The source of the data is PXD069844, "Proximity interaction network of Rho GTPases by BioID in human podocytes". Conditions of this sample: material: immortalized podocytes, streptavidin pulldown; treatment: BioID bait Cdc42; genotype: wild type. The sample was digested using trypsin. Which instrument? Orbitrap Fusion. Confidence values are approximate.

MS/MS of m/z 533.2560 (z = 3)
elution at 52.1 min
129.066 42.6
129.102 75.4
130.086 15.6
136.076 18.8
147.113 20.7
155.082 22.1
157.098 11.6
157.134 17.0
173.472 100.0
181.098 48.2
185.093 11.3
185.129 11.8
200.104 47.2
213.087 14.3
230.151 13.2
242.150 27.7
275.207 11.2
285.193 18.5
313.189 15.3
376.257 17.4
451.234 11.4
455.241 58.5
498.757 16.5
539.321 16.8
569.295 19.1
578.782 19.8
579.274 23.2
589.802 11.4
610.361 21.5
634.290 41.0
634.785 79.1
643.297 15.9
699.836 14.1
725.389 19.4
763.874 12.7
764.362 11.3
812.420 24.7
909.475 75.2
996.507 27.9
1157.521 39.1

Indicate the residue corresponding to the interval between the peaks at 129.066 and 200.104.
The spacing of 71.038 matches alanine (A), whose residue mass is 71.037.

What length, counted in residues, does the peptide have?
Peptide length = 15 residues.

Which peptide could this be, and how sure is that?
AGALQC[Carboxymethyl]SPSDAYTKK
Est. probability: 99%
Other candidates: none close

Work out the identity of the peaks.
y1+ at 147.113, y2+ at 275.207, y3+ at 376.257, y4+ at 539.321, y5+ at 610.361, y6+ at 725.389, y7+ at 812.420, y8+ at 909.475, y8++ at 455.241, y9+ at 996.507, y9++ at 498.757, y10+ at 1157.521, y10++ at 579.274, y11++ at 643.297, y12++ at 699.836, y14++ at 763.874, b2+ at 129.066, b3+ at 200.104, b4+ at 313.189, y1-H2O+ at 129.102, y1-NH3+ at 130.086, y11-H2O++ at 634.290, y11-NH3++ at 634.785, a4+ at 285.193, internal SP-CO at 157.098, internal AL-CO at 157.134, internal SP at 185.093, internal AL at 185.129, internal TK at 230.151, internal LQ at 242.150, imm. Y at 136.076

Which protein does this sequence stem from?
Talin-1 (TLN1, Q9Y490), residues 1934 to 1948.